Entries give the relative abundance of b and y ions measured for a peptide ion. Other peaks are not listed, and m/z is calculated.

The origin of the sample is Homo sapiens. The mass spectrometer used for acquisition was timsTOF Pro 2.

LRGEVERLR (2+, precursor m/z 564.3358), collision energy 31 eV
573.347 <19%> [y4+] 684.367 <19%> [b6+] 801.458 <29%> [y6+] 840.469 <29%> [b7+] 858.479 <100%> [y7+] 1014.580 <48%> [y8+]

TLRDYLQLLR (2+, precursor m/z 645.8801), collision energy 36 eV
371.240 <82%> [b3+] 486.267 <65%> [b4+] 642.430 <67%> [y5+] 649.330 <66%> [b5+] 762.414 <93%> [b6+] 805.493 <59%> [y6+] 890.473 <56%> [b7+] 920.520 <100%> [y7+]
1003.557 <39%> [b8+] 1116.641 <45%> [b9+]

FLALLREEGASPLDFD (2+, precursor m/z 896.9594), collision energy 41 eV
281.113 <18%> [y2+] 332.197 <24%> [b3+] 396.140 <14%> [y3+] 445.281 <9%> [b4+] 606.277 <100%> [y5+] 693.309 <22%> [y6+] 714.466 <23%> [b6+] 764.346 <13%> [y7+]
821.368 <12%> [y8+] 843.509 <10%> [b7+] 972.551 <10%> [b8+] 1029.573 <8%> [b9+] 1079.453 <25%> [y10+] 1100.610 <13%> [b10+] 1187.642 <15%> [b11+] 1235.554 <7%> [y11+]
1348.638 <10%> [y12+] 1397.779 <14%> [b13+] 1461.722 <10%> [y13+] 1512.806 <11%> [b14+] 1532.759 <2%> [y14+]

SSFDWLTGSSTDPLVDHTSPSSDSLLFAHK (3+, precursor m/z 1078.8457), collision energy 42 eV
502.277 <32%> [y4+] 623.246 <49%> [b5+] 736.330 <67%> [b6+] 837.378 <51%> [b7+] 894.399 <59%> [b8+] 976.000 <66%> [y18++] 981.431 <69%> [b9+] 1033.513 <83%> [y19++]
1171.069 <100%> [y22++] 1199.580 <60%> [y23++] 1201.621 <54%> [y11+] 1250.104 <71%> [y24++] 1284.538 <17%> [b12+] 1306.646 <75%> [y25++]

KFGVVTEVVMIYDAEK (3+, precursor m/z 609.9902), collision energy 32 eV
435.207 <100%> [y7++] 531.329 <60%> [b5+] 625.283 <29%> [y5+] 738.367 <66%> [y6+] 761.419 <28%> [b7+] 860.488 <31%> [b8+] 869.407 <41%> [y7+] 968.476 <67%> [y8+]

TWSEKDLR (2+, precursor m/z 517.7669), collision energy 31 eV
288.203 <100%> [y2+] 375.166 <62%> [b3+] 531.325 <88%> [y4+] 632.304 <73%> [b5+] 747.331 <50%> [b6+] 747.400 <86%> [y6+]

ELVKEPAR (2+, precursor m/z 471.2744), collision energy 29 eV
243.134 <38%> [b2+] 343.209 <50%> [y3+] 472.251 <25%> [y4+] 599.340 <69%> [b5+] 600.346 <100%> [y5+] 699.415 <51%> [y6+] 812.499 <29%> [y7+]

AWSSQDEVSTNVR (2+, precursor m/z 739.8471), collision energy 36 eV
345.156 <81%> [b3+] 560.246 <100%> [b5+] 576.310 <92%> [y5+] 675.273 <64%> [b6+] 675.378 <44%> [y6+] 919.448 <35%> [y8+] 1134.539 <26%> [y10+] 1221.571 <38%> [y11+]
1304.575 <38%> [b12+]

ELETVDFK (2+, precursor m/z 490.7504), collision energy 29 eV
243.134 <39%> [b2+] 294.181 <41%> [y2+] 409.208 <66%> [y3+] 508.277 <18%> [y4+] 572.293 <25%> [b5+] 609.324 <100%> [y5+] 738.367 <42%> [y6+] 851.451 <30%> [y7+]

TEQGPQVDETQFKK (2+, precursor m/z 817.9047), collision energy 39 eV
359.156 <100%> [b3+] 416.178 <72%> [b4+] 422.276 <58%> [y3+] 550.335 <42%> [y4+] 651.382 <14%> [y5+] 740.357 <58%> [b7+] 780.425 <45%> [y6+] 855.384 <52%> [b8+]
895.452 <27%> [y7+] 994.520 <47%> [y8+] 1219.632 <36%> [y10+] 1276.653 <49%> [y11+] 1404.712 <26%> [y12+] 1488.697 <39%> [b13+]